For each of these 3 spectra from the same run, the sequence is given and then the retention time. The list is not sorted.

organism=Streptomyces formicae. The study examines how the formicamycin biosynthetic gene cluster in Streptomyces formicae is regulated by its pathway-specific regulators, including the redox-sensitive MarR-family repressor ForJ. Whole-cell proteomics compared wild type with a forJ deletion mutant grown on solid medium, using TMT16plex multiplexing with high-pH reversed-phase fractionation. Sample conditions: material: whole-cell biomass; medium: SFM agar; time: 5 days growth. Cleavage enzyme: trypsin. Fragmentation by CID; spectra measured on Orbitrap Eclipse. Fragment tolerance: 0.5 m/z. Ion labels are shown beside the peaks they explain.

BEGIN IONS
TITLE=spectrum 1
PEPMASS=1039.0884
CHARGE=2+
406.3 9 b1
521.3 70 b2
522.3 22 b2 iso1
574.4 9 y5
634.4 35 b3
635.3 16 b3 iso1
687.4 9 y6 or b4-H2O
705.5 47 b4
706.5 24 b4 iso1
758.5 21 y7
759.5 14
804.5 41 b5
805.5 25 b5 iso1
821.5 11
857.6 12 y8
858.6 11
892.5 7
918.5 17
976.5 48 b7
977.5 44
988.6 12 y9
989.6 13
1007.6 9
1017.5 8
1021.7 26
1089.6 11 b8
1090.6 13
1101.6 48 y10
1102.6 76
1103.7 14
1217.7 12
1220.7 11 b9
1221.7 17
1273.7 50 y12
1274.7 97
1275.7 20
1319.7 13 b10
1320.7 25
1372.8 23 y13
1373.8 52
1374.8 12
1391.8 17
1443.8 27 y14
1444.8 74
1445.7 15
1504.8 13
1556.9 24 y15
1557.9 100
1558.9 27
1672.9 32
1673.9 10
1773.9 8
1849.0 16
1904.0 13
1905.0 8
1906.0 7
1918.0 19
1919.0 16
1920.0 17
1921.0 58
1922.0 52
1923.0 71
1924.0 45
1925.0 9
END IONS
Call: [TMTpro]-TDIAVGDLMVALSQLAR, probability 0.99
RT: 113.6 min

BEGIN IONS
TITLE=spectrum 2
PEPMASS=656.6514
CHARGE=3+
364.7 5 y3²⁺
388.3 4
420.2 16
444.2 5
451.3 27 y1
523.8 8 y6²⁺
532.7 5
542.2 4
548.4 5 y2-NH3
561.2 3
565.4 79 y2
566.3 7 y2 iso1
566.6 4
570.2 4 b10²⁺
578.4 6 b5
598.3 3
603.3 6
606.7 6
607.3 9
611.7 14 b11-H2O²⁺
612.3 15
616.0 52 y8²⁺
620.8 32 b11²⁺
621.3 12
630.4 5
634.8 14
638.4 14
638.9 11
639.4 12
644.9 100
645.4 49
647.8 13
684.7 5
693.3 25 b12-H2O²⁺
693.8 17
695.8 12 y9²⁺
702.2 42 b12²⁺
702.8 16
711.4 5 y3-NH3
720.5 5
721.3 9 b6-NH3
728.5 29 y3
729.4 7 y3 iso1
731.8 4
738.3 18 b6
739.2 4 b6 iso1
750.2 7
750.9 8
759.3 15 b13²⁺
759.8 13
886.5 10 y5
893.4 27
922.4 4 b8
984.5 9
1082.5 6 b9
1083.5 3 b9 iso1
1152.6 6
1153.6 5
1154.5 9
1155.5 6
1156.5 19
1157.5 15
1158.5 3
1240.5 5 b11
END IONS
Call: QQHIAC[Carbamidomethyl]PSC[Carbamidomethyl]GTYNK[TMTpro], probability 0.99
RT: 38.6 min

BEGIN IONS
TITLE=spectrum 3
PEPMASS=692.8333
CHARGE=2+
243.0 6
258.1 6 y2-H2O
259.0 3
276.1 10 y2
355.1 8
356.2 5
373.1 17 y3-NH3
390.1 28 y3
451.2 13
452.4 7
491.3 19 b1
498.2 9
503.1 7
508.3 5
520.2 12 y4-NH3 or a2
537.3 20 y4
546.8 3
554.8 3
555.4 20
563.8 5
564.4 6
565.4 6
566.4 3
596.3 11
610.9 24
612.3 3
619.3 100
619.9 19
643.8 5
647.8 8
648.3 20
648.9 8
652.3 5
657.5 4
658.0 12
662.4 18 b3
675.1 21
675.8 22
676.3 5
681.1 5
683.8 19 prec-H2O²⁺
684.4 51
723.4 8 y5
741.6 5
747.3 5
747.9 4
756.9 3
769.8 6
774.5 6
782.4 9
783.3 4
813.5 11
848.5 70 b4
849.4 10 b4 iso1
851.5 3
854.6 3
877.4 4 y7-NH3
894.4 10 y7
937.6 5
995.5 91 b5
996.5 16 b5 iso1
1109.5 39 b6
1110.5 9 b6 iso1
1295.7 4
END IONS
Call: [TMTpro]-WGNWFNQE, probability 0.99
RT: 92.2 min